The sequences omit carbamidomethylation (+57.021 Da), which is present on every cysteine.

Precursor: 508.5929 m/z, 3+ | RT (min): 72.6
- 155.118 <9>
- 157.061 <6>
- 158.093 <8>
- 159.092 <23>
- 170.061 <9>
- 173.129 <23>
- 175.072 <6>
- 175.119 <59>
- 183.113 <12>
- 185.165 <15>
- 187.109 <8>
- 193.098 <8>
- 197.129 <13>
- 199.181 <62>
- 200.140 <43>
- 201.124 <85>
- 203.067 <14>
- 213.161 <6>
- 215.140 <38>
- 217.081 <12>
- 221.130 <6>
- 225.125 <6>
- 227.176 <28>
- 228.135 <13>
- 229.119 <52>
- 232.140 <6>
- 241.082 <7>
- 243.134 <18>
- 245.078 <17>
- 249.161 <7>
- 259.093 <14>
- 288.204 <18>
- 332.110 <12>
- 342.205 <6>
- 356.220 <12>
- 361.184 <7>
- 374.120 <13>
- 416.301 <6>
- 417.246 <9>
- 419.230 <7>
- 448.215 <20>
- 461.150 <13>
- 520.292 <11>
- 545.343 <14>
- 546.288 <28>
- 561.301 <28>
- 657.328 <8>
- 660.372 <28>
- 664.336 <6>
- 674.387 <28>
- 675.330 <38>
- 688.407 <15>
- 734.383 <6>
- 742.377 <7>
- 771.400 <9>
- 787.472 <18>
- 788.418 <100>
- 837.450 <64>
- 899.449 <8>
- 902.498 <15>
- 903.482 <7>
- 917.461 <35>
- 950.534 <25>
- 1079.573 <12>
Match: LSDEEIYEELKR
Reliability: secure
Modifications: none | Formula: C66H106N16O25 | Matched intensity: 37% | Bonds covered: 8 of 11 | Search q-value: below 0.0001 | Species: Bombyx mori | Measured neutral mass: 1522.757 Da
What each peak is: 201.124 (b2), 837.450 (y6), 175.119 (y1), 200.140 (y3-17^2), 675.330 (b11^2), 674.387 (y5), 950.534 (y7), 173.129 (a2), 545.343 (y4), 461.150 (internal SDEE), 374.120 (internal DEE), 183.113 (b2-18), 1079.573 (y8), 332.110 (internal SDE), 158.093 (y1-17), 419.230 (y6^2), 416.301 (y3)

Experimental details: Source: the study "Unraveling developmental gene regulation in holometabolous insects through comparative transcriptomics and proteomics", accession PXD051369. The sample under study is from Bombyx mori. Experimental condition: material: whole animal; time: pupa, day 3 post-pupation; stage: pupa. Proteins were digested with trypsin. Instrument: Orbitrap Exploris 480, HCD.